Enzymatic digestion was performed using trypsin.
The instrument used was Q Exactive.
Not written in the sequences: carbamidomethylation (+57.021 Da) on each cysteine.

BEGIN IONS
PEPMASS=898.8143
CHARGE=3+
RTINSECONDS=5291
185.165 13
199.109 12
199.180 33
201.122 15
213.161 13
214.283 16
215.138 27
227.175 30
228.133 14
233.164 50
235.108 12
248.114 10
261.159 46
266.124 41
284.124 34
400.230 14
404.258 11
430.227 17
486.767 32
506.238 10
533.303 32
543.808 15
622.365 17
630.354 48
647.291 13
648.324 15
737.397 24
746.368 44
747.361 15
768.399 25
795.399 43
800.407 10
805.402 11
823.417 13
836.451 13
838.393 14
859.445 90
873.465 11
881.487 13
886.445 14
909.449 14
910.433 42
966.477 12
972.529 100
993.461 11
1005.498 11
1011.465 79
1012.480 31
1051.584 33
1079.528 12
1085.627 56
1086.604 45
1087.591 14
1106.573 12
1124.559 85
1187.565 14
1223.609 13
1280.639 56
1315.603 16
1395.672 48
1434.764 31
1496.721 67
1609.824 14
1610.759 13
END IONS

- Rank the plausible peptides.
  GAHAYFVLLLLTDGVLTDFDETRK, secure

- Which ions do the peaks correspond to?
  * 185.165 = internal-VL-CO
* 199.180 = internal-LL-CO
* 213.161 = internal-VL
* 215.138 = internal-LT
* 227.175 = internal-LL
* 235.108 = internal-AY
* 248.114 = b3-H2O
* 266.124 = b3
* 404.258 = y3
* 430.227 = b8^2
* 486.767 = b9^2
* 506.238 = y8^2
* 533.303 = y4
* 647.291 = b6
* 648.324 = y5
* 746.368 = b7
* 795.399 = y6
* 805.402 = y14^2
* 859.445 = b8
* 910.433 = y7
* 972.529 = b9
* 993.461 = y8-H2O
* 1011.465 = y8
* 1085.627 = b10
* 1124.559 = y9
* 1223.609 = y10
* 1280.639 = y11
* 1395.672 = y12
* 1496.721 = y13
* 1609.824 = y14

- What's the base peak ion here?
  Ion b9 is the peak at m/z 972.529: the first 9 residues (GAHAYFVLL), charge 1+.

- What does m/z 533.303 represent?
  m/z 533.303 = y4; the last 4 residues (ETRK), charge 1+.

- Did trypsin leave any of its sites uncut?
  1, namely after R23.